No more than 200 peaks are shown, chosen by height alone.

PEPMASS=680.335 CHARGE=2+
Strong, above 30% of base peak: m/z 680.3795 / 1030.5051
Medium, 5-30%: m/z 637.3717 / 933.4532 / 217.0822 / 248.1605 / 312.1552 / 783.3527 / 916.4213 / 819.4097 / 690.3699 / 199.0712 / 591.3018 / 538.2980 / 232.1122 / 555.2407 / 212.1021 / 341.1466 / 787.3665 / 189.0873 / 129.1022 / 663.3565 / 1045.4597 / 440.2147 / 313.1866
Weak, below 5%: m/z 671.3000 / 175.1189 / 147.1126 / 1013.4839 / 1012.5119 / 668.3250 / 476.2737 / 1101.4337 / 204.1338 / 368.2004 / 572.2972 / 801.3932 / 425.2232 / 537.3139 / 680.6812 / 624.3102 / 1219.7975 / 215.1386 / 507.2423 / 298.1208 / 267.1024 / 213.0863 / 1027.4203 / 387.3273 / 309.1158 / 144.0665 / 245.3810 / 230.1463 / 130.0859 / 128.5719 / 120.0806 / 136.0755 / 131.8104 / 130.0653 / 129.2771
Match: DTLPNEVDLN[Deamidated]TK 0.98
Modified residues: deamidation on N10; Calculated monoisotopic mass: 1358.6565 Da; Bonds covered: 9 of 11; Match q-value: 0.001; Measured neutral mass: 1358.655 Da
Ions assigned:
147.1126: y1 +K
248.1605: y2 +T
476.2737: y4 +LN[Deamidated]
591.3018: y5 +D
690.3699: y6 +V
819.4097: y7 +E
933.4532: y8 +N
1030.5051: y9 +P
572.2972: y10^2 +L
217.0822: b2 +DT
129.1022: y1-H2O
130.0859: y1-NH3
801.3932: y7-H2O
916.4213: y8-NH3
1013.4839: y9-NH3
507.2423: y9-NH3^2
199.0712: b2-H2O
312.1552: b3-H2O
189.0873: a2
212.1021: int. PN
215.1386: int. TL
341.1466: int. PNE
440.2147: int. PNEV
555.2407: int. PNEVD
668.3250: int. PNEVDL

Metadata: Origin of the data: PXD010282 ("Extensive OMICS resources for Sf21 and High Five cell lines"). Species listed for the study: Spodoptera frugiperda and Trichoplusia ni. Sample conditions: strain: High Five; material: cells; extract: tryptic peptides, high pH reversed-phase prefractionated; method: MaxQuant Andromeda peak list, HCD FTMS. Proteolytic enzyme: trypsin. Charge deconvolution was applied to those fragments whose charge was readable.